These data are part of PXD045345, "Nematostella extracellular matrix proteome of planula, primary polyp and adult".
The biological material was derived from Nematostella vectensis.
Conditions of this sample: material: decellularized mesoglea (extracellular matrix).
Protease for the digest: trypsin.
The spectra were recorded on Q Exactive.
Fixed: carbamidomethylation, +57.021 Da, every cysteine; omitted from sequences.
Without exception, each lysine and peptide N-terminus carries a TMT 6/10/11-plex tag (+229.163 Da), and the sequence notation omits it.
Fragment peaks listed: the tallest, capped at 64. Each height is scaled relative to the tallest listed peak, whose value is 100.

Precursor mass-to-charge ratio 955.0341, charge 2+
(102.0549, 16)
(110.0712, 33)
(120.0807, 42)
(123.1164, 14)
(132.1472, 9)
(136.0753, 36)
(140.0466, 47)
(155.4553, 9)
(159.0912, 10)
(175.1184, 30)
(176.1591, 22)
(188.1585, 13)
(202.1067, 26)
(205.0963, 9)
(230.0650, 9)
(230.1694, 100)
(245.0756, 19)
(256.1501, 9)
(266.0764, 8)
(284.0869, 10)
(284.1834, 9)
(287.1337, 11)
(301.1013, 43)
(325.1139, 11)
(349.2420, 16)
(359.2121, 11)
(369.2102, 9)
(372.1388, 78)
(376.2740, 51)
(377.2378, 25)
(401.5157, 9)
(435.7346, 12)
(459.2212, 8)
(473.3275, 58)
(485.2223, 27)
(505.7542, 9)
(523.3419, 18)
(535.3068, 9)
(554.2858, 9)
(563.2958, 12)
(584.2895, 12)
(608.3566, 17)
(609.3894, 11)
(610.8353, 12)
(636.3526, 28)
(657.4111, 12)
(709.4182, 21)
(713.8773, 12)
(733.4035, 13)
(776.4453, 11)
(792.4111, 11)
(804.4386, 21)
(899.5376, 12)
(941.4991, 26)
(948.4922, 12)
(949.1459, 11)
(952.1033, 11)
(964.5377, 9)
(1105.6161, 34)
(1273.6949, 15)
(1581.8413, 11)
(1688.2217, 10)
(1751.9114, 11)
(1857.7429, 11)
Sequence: FTGTPAPVAEWFK
Probability: 99%
Modifications: only the fixed ones
Chemical formula: C87[13C]8H139N17[15N]2O22
Share of listed intensity explained: 35%
Backbone bonds with an ion: 8 of 12
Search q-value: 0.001
From protein: Ig-like domain-containing protein (NEMVEDRAFT_v1g80596, A7RGM0)
Location: 452-464
Taxon: Nematostella vectensis
Order taken from the database: T2-G3, P7-E10
Fragment matches:
230.1694 tag ion
376.2740 y1
120.0807 immonium F
1105.6161 y7
636.3526 b4
377.2378 b1
709.4182 y3
804.4386 b6
523.3419 y2
608.3566 a4
349.2420 a1
102.0549 immonium E
1273.6949 y9
733.4035 b5
776.4453 a6
159.0912 immonium W
535.3068 b3